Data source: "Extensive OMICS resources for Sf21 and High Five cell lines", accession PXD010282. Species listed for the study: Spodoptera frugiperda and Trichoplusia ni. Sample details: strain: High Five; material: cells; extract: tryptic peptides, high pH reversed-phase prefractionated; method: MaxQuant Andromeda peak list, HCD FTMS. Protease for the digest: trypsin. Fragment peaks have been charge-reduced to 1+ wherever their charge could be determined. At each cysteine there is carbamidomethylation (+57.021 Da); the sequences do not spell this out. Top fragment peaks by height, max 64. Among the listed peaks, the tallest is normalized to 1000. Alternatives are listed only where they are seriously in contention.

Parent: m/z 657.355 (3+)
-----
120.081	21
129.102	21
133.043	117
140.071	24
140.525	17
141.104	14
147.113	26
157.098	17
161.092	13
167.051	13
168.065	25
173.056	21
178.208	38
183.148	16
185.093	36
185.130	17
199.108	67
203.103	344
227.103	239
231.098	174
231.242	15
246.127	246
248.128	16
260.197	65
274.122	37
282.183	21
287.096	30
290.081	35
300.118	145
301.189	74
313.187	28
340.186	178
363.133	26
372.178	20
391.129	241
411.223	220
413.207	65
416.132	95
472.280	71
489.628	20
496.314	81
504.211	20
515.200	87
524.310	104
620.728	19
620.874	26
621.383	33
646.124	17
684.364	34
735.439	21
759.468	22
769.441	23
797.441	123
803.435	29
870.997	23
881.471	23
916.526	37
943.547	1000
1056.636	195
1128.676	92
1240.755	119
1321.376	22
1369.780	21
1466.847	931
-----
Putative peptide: TECIPEIALPSKLEELK
Estimated probability: 0.99
Elemental formula: C87H148N20O29S; Theoretical neutral mass: 1969.0442 Da; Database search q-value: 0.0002
Annotated peaks: 129.102 -> y1-H2O, 133.043 -> imm C(cam), 147.113 -> y1, 157.098 -> PS-CO internal, 185.093 -> PS internal, 185.130 -> IA internal, 199.108 -> PE-CO internal, 203.103 -> a2, 227.103 -> PE internal, 231.098 -> b2, 246.127 -> CI-CO internal, 260.197 -> y2, 274.122 -> CI internal, 282.183 -> ALP internal, 290.081 -> EC internal, 313.187 -> PSK internal, 340.186 -> IPE internal, 363.133 -> a3, 372.178 -> LEE internal, 391.129 -> b3, 411.223 -> PEIA internal, 472.280 -> y8 2+, 504.211 -> b4, 524.310 -> PEIAL internal, 620.874 -> y11 2+, 759.468 -> y6, 943.547 -> y8, 1056.636 -> y9, 1240.755 -> y11, 1369.780 -> y12, 1466.847 -> y13